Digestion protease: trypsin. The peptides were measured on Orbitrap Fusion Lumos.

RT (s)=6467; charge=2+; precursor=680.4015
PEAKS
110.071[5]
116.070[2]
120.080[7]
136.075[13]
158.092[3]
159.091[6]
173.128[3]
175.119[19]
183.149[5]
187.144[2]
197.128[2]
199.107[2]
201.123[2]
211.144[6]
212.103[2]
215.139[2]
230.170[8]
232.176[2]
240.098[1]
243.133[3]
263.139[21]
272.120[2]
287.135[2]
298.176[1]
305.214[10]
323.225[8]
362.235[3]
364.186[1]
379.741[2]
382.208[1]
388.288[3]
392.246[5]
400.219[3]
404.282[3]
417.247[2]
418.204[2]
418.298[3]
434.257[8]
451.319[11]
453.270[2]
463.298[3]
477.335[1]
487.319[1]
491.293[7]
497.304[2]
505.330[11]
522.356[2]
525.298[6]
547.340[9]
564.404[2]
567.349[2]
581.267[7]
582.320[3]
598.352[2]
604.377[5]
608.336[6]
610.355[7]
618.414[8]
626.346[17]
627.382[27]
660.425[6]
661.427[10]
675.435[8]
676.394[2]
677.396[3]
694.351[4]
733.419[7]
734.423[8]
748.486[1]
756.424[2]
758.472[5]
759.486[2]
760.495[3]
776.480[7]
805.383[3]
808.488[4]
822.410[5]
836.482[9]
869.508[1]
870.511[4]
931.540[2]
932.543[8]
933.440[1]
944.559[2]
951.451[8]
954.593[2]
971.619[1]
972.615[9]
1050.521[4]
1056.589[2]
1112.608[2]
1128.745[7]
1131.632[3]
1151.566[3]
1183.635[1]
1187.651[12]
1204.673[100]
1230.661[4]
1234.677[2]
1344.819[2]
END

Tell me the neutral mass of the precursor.
Multiplying (m/z − 1.00728) by 2 gives a neutral mass of 1358.788 Da.

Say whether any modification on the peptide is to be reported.
Yes, this peptide has a TMTpro tag on the N-terminus.

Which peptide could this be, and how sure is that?
(+304.21)-WLEPLLER - confident, 99%

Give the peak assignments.
- y5, 627.382
- y1, 175.119
- tag ion, 305.214
- b3, 733.419
- b1, 491.293
- y5-NH3, 610.355
- immonium W, 159.091
- b2, 604.377
- a1, 463.298
- y3-NH3, 400.219
- y1-NH3, 158.092
- y3, 417.247
- y6, 756.424
- y2-NH3, 287.135
- y7, 869.508

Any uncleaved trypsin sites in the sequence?
No.

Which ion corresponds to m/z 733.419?
The peak at m/z 733.419 comes from b3, that is, the first 3 residues (WLE), charge 1+.

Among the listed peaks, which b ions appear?
b1, b2 and b3.